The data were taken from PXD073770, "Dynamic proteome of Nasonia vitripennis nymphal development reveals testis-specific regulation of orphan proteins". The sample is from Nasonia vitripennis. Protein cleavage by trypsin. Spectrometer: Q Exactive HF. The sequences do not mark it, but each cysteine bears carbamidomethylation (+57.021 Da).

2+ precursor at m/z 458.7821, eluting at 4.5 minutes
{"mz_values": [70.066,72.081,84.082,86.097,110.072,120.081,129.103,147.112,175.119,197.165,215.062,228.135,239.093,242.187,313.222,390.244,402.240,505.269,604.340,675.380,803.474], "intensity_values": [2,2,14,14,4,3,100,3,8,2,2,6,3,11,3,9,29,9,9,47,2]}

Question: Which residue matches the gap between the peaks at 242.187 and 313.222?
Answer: The two peaks differ by 71.035; this matches alanine (A), residue mass 71.037.

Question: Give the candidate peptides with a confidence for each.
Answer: IKAVDSKR
Estimated confidence: confident

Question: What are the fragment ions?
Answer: {"72.081": "imm(V)", "84.082": "imm(K-17)", "86.097": "imm(L/I)", "175.119": "y1", "242.187": "b2", "313.222": "b3", "390.244": "y3", "402.240": "y7^2", "505.269": "y4", "604.340": "y5", "675.380": "y6", "803.474": "y7"}

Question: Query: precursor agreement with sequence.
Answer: The calculated m/z equals 458.7824; accordingly, the error equals -0.6 ppm.

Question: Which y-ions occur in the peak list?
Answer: y1, y3, y4, y5, y6 and y7.